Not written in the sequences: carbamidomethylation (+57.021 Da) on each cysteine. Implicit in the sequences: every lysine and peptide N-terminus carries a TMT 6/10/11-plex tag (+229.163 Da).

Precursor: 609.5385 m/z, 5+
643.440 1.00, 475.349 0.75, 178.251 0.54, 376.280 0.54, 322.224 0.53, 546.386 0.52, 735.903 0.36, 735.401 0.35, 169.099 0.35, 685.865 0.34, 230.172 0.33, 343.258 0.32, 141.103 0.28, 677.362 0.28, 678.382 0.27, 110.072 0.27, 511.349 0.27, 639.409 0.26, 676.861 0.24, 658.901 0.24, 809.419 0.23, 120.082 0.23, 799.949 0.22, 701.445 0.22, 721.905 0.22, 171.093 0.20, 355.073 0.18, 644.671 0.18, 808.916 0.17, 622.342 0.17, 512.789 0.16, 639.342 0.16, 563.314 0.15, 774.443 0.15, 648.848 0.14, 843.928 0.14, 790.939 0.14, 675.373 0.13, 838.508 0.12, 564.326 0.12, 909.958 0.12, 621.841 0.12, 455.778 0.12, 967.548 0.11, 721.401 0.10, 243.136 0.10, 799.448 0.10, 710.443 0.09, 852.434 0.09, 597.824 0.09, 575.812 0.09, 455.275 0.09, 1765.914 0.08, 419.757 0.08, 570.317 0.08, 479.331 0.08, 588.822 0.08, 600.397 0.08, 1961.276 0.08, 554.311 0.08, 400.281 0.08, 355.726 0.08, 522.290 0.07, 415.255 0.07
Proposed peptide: AVTVTHADTSTGVM(+15.99)SNLEELVPAVK
Confidence: 99%
Other contenders: nothing close
Elemental formula: C126[13C]8H225N31[15N]2O44S | Matched intensity: 58% | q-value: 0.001 | Protein match: Alanine--glyoxylate transaminase (Dhaf_4850, B8G0A9) | Protein positions: 131-155 | Neutral mass: 3042.656 Da | Order taken from the database: A1-V2, T3-V4, S10-G12, N16-V21
Peak identities:
mz,ion
376.280,y1
475.349,y2
546.386,y3
643.440,y4
322.224,y4(2+)
400.281,b2
600.397,b4
701.445,b5
838.508,b6
419.757,b6(2+)
455.275,b7(2+)
512.789,b8(2+)
563.314,b9(2+)
685.865,b12(2+)
735.401,b13(2+)
808.916,b14(2+)
852.434,b15(2+)
554.311,b9-H2O(2+)
597.824,b10-H2O(2+)
676.861,b12-H2O(2+)
141.103,int. PA-CO
169.099,int. PA
243.136,int. LE
110.072,immonium H
230.172,cleaved tag
677.362,b12-H2O(2+)+i
735.903,b13(2+)+i
809.419,b14(2+)+i

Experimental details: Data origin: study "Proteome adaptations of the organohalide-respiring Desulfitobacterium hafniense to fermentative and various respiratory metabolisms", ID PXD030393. Biological source: Desulfitobacterium hafniense DCB-2. Recorded for this sample: strain: DCB-2; material: cells; extract: OFF-Gel peptide fraction; fraction: 03. The protease used was trypsin. The mass spectrometer used was Orbitrap Fusion Lumos, with HCD as the fragmentation method.